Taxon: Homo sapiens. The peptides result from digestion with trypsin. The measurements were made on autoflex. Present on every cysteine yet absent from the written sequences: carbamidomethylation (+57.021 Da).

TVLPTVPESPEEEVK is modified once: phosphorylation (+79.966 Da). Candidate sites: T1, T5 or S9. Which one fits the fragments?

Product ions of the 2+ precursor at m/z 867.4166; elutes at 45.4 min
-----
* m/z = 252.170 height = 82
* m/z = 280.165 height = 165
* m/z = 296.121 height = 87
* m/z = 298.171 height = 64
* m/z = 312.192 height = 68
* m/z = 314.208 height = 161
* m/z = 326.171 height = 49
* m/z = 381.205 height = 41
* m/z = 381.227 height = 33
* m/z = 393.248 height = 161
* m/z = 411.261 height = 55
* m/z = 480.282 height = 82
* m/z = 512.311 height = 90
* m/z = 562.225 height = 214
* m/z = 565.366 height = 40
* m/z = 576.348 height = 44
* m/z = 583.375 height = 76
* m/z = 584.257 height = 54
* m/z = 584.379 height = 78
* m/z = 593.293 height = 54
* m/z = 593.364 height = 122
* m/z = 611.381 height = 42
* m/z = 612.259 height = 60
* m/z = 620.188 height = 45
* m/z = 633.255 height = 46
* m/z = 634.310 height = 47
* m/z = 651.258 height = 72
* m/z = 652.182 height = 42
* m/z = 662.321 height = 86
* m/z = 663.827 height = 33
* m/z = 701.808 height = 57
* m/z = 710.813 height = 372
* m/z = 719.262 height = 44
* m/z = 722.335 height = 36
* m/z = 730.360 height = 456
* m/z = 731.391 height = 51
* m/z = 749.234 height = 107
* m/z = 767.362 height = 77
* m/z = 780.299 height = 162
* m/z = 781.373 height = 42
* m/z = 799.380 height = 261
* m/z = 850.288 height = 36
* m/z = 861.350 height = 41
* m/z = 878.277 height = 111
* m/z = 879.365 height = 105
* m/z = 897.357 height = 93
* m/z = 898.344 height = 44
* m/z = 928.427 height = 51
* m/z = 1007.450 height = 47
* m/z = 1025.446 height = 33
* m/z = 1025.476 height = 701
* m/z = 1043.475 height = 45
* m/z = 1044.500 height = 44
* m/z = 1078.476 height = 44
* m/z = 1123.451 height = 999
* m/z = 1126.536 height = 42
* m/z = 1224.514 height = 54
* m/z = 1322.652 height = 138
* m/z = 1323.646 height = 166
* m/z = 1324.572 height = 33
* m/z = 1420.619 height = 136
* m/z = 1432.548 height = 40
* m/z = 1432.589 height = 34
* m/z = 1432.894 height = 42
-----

It is on S9, making the peptide TVLPTVPES[Phospho]PEEEVK. The ions y9++ at 562.225, y7 at 897.357 and y9 at 1123.451 fit S9 and not T5. The evidence from y9++ at 562.225, y12++ at 710.813 and y9 at 1123.451 fits S9 and not T1.

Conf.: very high, 99%
Peak labels:
312.192: internal LPT
314.208: b3
326.171: internal VPE
393.248: b4-H2O
411.261: b4
512.311: b5
562.225: y9++
583.375: a6
584.257: internal PEEEV
593.364: b6-H2O
611.381: b6
701.808: y12-H2O++
710.813: y12++
730.360: y6
749.234: internal PES[Phospho]PEE
767.362: y13++
799.380: y7-H3PO4
879.365: y7-H2O
897.357: y7
928.427: y8-H3PO4
1025.476: y9-H3PO4
1123.451: y9
1322.652: y12-H3PO4
1323.646: y12-H3PO4 M+1
1420.619: y12